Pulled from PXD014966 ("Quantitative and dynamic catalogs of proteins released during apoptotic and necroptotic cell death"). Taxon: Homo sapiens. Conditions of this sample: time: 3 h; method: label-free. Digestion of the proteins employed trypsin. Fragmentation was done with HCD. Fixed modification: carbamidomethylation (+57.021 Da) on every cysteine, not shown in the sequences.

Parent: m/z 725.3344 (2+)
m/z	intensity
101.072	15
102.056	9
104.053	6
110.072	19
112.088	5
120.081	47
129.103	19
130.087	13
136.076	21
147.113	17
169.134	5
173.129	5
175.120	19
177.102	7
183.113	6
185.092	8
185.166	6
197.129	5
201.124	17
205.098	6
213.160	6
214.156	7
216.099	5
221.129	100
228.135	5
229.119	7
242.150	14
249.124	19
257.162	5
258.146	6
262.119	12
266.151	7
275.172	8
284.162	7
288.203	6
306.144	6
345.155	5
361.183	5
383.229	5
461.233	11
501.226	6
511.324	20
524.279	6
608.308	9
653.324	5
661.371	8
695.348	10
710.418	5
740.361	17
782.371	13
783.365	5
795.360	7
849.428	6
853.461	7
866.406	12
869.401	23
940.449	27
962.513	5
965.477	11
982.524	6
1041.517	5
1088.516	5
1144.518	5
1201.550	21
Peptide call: TFGGFASSSFGEQK (0.99)
Formula: C65H92N16O22
Precursor mass error: -2.0 ppm
Intensity explained: 55%
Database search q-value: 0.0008
Protein match: Nuclear pore complex protein Nup214 (NUP214, P35658)
Protein positions: 1929-1942
Precursor neutral mass: 1448.654 Da
Fragment assignments: 101.072 (Q immonium), 102.056 (E immonium), 120.081 (F immonium), 129.103 (y1-H2O), 130.087 (y1-NH3), 147.113 (y1), 177.102 (int(FG-CO)), 205.098 (int(FG)), 221.129 (a2), 249.124 (b2), 257.162 (y2-H2O), 258.146 (y2-NH3), 262.119 (int(FGG)), 275.172 (y2), 306.144 (b3), 345.155 (b4-H2O), 461.233 (y4), 608.308 (y5), 695.348 (y6), 782.371 (y7), 869.401 (y8), 940.449 (y9), 1144.518 (y11), 1201.550 (y12)